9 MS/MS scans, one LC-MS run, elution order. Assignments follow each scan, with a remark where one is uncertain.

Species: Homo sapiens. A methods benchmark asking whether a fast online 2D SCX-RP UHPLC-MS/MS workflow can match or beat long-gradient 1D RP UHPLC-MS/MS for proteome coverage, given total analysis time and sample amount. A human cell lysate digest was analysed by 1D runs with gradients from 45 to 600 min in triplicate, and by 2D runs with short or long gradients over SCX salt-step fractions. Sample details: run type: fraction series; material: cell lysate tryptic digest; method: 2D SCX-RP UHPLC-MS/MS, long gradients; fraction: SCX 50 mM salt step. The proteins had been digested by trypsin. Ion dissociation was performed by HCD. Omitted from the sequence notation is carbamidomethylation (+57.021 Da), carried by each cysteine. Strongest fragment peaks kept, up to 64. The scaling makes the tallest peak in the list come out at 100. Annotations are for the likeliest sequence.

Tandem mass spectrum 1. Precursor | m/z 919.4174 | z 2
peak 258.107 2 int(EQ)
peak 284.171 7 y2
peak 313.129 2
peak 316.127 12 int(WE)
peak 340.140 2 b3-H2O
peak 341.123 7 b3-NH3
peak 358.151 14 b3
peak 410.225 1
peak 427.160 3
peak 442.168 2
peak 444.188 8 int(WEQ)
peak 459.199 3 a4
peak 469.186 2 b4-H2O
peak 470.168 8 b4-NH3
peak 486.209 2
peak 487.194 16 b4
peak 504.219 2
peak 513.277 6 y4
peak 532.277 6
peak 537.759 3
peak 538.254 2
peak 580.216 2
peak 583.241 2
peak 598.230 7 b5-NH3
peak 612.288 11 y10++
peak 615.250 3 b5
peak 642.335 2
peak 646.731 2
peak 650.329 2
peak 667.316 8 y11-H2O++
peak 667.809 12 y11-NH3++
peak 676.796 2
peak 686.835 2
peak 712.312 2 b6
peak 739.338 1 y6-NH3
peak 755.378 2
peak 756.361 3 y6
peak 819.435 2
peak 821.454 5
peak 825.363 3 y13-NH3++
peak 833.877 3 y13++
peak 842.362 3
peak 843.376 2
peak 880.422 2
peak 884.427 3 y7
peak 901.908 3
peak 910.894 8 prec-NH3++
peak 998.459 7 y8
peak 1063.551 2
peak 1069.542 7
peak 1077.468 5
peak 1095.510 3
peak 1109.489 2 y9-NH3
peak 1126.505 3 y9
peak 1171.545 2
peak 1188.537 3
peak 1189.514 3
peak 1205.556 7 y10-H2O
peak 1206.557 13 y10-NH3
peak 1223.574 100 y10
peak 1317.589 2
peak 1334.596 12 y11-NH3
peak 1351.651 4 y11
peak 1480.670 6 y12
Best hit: GNWEQPQNQNQ[Deamidated]TQHK
Conf.: 0.70
Competing matches: GNWEQPQNQN[Deamidated]QTQHK (confidence 0.15); GNWEQPQNQ[Deamidated]NQTQHK (confidence 0.10)
The site of the modification is ambiguous.
Measured neutral mass: 1836.820 Da

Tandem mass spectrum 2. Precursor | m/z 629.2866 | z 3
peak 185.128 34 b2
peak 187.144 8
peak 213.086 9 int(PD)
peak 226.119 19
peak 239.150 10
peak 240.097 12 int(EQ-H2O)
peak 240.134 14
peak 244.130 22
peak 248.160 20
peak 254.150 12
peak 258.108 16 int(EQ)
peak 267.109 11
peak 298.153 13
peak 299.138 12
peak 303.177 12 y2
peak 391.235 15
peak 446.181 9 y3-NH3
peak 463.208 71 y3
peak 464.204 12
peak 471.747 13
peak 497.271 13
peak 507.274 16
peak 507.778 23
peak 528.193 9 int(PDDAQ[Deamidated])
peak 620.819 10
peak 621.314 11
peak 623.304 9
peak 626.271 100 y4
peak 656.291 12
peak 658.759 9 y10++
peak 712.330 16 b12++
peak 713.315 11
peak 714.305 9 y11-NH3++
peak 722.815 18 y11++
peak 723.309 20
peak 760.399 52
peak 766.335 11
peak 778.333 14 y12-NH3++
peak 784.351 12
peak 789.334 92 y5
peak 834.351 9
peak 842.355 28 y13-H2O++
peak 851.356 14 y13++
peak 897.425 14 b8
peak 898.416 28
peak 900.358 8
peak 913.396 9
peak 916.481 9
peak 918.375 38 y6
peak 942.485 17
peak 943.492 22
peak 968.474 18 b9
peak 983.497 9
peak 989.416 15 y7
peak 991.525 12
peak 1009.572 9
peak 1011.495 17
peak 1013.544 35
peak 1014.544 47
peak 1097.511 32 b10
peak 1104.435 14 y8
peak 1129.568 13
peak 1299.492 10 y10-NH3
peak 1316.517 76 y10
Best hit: ALEQKPDDAQ[Deamidated]YYCQR
Conf.: 0.99
Competing matches: nothing close
Modifications: deamidation on Q10
Elemental formula: C80H120N22O29S
Bonds covered: 10 of 14
Measured neutral mass: 1884.838 Da
Order taken from the database: A1-L2, E3-Q4, P6-D7, Q14-R15

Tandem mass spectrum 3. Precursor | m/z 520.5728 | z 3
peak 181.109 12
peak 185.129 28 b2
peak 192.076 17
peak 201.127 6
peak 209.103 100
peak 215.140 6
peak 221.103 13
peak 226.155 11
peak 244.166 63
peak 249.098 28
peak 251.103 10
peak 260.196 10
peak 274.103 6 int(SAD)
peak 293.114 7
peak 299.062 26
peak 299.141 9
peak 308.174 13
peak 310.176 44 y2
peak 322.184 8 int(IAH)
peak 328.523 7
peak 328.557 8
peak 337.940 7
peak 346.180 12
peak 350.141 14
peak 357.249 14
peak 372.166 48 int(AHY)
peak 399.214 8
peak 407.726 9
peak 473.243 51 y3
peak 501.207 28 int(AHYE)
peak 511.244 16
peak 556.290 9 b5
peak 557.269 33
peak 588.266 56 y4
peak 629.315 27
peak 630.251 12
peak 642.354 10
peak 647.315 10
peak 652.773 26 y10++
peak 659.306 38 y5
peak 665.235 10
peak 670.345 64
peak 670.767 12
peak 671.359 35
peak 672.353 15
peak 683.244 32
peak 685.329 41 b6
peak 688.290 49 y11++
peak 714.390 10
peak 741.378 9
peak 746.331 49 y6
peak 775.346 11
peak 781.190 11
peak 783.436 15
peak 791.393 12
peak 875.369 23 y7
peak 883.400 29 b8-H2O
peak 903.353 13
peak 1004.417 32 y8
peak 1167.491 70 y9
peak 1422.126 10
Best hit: AIAHYEQ[Deamidated]SADYYK
Conf.: 0.99
Competing matches: nothing close
Modifications: deamidation on Q7
Elemental formula: C71H98N16O24
Bonds covered: 10 of 12
Measured neutral mass: 1558.697 Da
Order taken from the database: A1-I2, Y12-K13

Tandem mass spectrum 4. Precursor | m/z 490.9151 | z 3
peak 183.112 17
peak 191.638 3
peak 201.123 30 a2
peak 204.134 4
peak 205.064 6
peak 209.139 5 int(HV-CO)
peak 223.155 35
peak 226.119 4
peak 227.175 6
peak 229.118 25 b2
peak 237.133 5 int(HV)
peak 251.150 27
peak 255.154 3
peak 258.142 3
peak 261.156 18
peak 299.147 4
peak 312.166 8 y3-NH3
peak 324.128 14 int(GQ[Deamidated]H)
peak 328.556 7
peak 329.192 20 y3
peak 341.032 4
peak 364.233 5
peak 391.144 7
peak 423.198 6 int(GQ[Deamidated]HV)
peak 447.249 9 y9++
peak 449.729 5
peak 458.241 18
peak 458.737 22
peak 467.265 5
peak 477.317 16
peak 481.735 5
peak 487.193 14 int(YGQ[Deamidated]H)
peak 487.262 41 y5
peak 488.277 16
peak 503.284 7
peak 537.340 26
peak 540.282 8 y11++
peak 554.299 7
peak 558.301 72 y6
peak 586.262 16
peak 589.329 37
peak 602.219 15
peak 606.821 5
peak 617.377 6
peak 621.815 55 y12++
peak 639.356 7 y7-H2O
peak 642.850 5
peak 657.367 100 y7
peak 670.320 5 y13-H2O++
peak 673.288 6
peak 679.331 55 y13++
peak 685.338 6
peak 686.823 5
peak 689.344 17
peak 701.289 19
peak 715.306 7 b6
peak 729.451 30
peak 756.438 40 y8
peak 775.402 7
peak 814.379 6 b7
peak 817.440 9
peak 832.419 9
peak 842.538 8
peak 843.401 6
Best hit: LDYGQ[Deamidated]HVVAGTPGR
Conf.: 0.99
Competing matches: nothing close
Modifications: deamidation on Q5
Elemental formula: C64H99N19O21
Bonds covered: 9 of 13
Measured neutral mass: 1469.723 Da
Order taken from the database: G4-Q5, G10-T11, P12-R14

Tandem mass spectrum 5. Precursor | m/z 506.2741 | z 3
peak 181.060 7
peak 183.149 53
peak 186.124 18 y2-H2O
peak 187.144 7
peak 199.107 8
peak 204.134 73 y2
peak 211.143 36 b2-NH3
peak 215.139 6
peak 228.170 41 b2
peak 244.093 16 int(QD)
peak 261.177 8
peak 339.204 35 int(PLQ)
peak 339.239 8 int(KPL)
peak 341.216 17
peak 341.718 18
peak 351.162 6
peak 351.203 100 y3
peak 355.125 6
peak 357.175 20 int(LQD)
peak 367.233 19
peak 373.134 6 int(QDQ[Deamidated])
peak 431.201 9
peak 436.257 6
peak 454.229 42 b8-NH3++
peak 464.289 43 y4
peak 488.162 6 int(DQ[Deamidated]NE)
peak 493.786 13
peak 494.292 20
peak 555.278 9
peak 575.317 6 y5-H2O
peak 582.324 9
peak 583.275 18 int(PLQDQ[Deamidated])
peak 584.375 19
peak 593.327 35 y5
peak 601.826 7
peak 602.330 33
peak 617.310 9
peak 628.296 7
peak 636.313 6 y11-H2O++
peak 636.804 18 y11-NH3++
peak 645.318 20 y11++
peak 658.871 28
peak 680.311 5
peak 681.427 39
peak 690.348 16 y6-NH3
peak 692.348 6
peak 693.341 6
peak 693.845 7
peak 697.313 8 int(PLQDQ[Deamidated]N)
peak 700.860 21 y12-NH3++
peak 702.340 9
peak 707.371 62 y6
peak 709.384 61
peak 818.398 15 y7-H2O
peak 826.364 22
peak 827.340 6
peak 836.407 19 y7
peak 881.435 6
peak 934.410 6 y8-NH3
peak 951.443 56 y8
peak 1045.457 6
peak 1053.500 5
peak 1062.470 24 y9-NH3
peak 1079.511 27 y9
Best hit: VKPLQDQ[Deamidated]NELFGK
Conf.: 0.98
Competing matches: nothing close
Modifications: deamidation on Q7
Elemental formula: C68H109N17O22
Bonds covered: 9 of 12
Measured neutral mass: 1515.800 Da
Order taken from the database: V1-K2, P3-L4, G12-K13

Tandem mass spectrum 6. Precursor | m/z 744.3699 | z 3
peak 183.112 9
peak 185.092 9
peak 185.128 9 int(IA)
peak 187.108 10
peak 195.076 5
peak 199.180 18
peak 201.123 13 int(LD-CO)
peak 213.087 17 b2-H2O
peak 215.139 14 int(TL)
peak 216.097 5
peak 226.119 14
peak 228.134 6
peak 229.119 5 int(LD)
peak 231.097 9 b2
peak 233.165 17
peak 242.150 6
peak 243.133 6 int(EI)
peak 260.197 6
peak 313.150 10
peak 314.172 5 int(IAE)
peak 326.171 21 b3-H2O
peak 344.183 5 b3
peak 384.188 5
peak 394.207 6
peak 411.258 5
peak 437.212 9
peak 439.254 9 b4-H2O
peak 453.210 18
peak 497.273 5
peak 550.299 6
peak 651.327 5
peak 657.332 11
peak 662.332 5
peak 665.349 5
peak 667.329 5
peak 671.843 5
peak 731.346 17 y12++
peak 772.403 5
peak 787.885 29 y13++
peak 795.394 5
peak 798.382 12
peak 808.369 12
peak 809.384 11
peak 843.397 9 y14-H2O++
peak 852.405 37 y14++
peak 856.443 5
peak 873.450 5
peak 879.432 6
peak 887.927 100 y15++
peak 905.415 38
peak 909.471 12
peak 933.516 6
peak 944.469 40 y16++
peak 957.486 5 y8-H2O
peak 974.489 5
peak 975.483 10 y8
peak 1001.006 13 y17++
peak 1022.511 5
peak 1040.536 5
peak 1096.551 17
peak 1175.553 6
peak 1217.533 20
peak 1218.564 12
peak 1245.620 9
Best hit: ETLIAEIEELDRQN[Deamidated]QEATK
Conf.: 0.30
Competing matches: ETLIAEIEELDRQ[Deamidated]NQEATK (confidence 0.30); ETLIAEIEELDRQNQ[Deamidated]EATK (confidence 0.30)
The site of the modification is ambiguous.
Measured neutral mass: 2230.088 Da

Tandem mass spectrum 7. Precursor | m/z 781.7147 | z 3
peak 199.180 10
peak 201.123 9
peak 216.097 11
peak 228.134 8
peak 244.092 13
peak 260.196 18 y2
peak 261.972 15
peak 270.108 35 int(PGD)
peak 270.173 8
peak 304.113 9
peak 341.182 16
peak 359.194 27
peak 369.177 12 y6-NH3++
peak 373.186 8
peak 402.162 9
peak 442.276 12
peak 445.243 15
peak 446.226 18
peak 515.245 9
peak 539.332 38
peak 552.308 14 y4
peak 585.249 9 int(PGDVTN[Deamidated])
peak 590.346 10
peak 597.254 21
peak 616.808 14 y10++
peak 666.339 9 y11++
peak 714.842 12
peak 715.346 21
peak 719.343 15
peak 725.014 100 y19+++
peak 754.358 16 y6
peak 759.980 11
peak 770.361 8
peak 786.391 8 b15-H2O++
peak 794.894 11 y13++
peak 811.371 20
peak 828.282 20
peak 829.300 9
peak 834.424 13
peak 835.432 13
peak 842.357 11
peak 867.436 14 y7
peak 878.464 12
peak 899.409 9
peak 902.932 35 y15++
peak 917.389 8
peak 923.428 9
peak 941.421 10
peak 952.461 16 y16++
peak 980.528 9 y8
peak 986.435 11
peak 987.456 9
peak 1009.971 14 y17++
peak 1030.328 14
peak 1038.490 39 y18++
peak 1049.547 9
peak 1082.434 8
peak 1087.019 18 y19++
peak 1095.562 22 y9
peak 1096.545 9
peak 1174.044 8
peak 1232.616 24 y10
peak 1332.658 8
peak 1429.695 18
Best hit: GLPGDVTN[Deamidated]QEVHDLLSDYELK
Conf.: 0.90
Competing matches: GLPGDVTNQ[Deamidated]EVHDLLSDYELK (confidence 0.05)
The site of the modification is ambiguous.
Modifications: deamidation on N8
Elemental formula: C102H159N25O38
Bonds covered: 14 of 20
Measured neutral mass: 2342.122 Da
Order taken from the database: G1-L2, T7-N8, Q9-E10, S16-D17, Y18-E19, L20-K21

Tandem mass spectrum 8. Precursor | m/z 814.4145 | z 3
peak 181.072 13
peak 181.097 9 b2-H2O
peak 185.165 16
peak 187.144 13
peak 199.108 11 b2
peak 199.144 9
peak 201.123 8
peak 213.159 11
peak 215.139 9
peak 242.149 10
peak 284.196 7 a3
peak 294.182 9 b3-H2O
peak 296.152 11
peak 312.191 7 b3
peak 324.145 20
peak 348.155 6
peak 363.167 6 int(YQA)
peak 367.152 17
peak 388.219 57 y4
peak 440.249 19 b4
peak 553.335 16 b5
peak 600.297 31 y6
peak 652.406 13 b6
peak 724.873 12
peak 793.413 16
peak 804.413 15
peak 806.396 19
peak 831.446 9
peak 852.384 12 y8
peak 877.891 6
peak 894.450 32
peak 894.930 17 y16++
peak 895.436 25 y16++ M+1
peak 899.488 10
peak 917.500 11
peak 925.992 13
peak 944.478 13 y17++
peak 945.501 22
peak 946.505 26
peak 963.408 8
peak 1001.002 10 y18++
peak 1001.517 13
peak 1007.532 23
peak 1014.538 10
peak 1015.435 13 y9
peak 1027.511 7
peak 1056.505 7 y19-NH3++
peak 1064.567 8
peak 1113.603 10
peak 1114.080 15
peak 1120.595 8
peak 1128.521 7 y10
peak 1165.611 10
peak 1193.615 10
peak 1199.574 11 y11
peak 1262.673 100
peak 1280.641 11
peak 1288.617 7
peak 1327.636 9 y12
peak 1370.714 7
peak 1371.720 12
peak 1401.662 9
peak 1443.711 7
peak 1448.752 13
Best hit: PTLQLVYQAVQALYHDPDPSGK as its M+1 isotope
Conf.: 0.70
Competing matches: PTLQLVYQ[Deamidated]AVQALYHDPDPSGK (confidence 0.15)
Deamidation and a 13C precursor both add about 1 Da.
Measured neutral mass: 2440.222 Da (M+1 peak)

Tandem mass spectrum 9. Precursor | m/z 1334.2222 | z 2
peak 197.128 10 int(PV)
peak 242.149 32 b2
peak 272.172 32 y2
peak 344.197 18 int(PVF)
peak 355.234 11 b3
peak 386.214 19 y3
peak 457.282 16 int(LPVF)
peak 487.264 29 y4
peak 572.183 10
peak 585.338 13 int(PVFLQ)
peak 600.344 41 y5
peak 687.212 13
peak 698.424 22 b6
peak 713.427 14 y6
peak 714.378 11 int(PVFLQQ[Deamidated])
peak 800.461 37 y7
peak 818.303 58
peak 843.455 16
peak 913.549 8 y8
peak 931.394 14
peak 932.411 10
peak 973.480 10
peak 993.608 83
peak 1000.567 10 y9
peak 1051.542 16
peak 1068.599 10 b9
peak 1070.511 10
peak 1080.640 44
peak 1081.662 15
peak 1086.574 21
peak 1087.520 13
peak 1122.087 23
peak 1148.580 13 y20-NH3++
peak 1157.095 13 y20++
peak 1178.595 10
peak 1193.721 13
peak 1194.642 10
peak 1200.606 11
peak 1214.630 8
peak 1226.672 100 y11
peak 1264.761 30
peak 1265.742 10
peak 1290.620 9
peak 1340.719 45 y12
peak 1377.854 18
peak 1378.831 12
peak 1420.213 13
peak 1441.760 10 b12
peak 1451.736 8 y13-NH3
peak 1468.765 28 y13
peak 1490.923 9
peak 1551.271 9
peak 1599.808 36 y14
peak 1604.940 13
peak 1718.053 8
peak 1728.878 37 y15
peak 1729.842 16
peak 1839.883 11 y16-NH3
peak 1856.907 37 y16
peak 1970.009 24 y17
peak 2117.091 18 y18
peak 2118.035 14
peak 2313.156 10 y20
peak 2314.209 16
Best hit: LQLPVFLQQ[Deamidated]MQNPESLSILTNPR
Conf.: 0.98
Competing matches: nothing close
Modifications: deamidation on Q9
Elemental formula: C119H195N31O36S
Bonds covered: 18 of 22
Measured neutral mass: 2666.430 Da
Order taken from the database: L1-Q2, P4-V5, P13-E14, P22-R23